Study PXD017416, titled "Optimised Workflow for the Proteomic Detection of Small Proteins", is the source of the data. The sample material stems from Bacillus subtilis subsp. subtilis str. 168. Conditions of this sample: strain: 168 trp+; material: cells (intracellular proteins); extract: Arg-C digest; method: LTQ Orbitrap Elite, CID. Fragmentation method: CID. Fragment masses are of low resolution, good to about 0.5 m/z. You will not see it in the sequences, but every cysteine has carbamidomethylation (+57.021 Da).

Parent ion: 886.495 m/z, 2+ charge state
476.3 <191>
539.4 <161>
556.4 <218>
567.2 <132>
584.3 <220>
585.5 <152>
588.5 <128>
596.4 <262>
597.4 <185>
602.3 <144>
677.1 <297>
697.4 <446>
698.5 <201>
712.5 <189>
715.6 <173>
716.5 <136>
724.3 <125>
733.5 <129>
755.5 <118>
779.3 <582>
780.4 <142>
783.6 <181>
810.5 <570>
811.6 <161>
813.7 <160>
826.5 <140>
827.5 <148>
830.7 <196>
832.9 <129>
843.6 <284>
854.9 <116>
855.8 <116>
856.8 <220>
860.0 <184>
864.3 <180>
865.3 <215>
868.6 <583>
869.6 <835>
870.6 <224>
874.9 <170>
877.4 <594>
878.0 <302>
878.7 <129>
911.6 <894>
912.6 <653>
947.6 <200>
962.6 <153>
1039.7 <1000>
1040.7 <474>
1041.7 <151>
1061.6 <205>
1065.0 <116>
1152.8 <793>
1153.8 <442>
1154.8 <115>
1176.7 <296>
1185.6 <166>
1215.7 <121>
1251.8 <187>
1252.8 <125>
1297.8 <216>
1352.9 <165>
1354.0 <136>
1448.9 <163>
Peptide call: SQGFTVIKTLTGHGIGR
Estimated probability: 0.99
Not ruled out: none in contention
Modifications: none
Molecular formula: C78H130N24O23
Calculated monoisotopic mass: 1770.9741 Da
Ions assigned: 1039.7 (y10) | 911.6 (y9) | 1152.8 (y11) | 912.6 (y9 isotope) | 877.4 (precursor-H2O²⁺) | 779.3 (y15²⁺) | 810.5 (y8) | 1040.7 (y10 isotope) | 697.4 (y7) | 1153.8 (y11 isotope) | 677.1 (y13²⁺ or b13-H2O²⁺) | 1176.7 (b11) | 596.4 (y6) | 698.5 (y7 isotope) | 1251.8 (y12) | 1352.9 (y13) | 811.6 (y8 isotope) | 539.4 (y5) | 962.6 (b9) | 602.3 (b6-H2O) | 1354.0 (y13 isotope) | 733.5 (b7) | 1252.8 (y12 isotope) | 1215.7 (b12-H2O)